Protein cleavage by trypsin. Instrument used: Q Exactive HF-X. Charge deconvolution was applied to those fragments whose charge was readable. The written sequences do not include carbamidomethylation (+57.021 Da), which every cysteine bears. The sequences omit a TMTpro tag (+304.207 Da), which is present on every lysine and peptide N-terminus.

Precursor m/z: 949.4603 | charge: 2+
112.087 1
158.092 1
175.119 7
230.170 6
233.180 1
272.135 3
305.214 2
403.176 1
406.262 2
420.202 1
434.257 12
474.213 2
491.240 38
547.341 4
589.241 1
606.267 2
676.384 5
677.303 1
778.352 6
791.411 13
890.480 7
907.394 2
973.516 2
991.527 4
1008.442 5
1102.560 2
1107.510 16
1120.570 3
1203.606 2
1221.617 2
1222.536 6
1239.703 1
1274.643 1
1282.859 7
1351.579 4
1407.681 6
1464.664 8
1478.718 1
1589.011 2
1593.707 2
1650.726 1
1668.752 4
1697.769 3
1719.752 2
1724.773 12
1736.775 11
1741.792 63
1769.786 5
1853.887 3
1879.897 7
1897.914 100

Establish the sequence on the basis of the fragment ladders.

For the precursor at m/z 949.4603 in charge state 2+, the neutral mass is 1896.906 Da.

y ions read from the C-terminal end; the starting point is water plus a proton (19.018):
y1 175.119: +156.101 = R
y3 420.202: +245.083 = possibly M + N (order not shown)
y4 491.240: +71.038 = A
y5 606.267: +115.027 = D
y6 677.303: +71.036 = A
y7 778.352: +101.049 = T
y8 907.394: +129.042 = E
y9 1008.442: +101.048 = T
y10 1107.510: +99.068 = V
y11 1222.536: +115.026 = D
y12 1351.579: +129.043 = E
y13 1464.664: +113.085 = L/I
Difference between MH+ and the last y ion: 433.25 = E with the terminal +304.21

b ladder from the N-terminus, baseline proton = 1.007:
b1 434.257: +433.250 = E with the terminal +304.21
b2 547.341: +113.084 = L/I
b3 676.384: +129.043 = E
b4 791.411: +115.027 = D
b5 890.480: +99.069 = V
b6 991.527: +101.047 = T
b7 1120.570: +129.043 = E
b8 1221.617: +101.047 = T
b? 1407.681: +186.064 = possibly W, or A + D, or E + G (order not shown)
b? 1478.718: +71.037 = A
Gap between the last b ion and the whole peptide (MH+, less water): 401.18 = a stretch that the mass alone does not identify

So far the sequence reads ELEDVTETADA[245.083 Da]R, with masses in place of the unread parts. L = Leu or Ile.

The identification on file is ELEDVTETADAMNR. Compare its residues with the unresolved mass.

245.083 Da is MN, whose residues add up to 245.083.
The whole peptide comes to 1896.906 Da, against 1896.906 measured.

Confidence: 99%
Labelled peaks: 1897.914 precursor; 491.240 y4; 1107.510 y10; 791.411 b4; 434.257 b1; 1464.664 y13; 890.480 b5; 175.119 y1; 1407.681 b10; 778.352 y7; 1222.536 y11; 1008.442 y9; 676.384 b3; 1351.579 y12; 547.341 b2; 991.527 b6; 272.135 y2-NH3; 1120.570 b7; 406.262 a1; 305.214 intact tag; 973.516 b6-H2O; 1221.617 b8; 907.394 y8; 1102.560 b7-H2O; 606.267 y5; 474.213 y4-NH3; 1203.606 b8-H2O; 677.303 y6; 1274.643 b9-H2O; 1478.718 b11; 420.202 y3; 589.241 y5-NH3; 158.092 y1-NH3; 403.176 y3-NH3; 112.087 imm R-NH3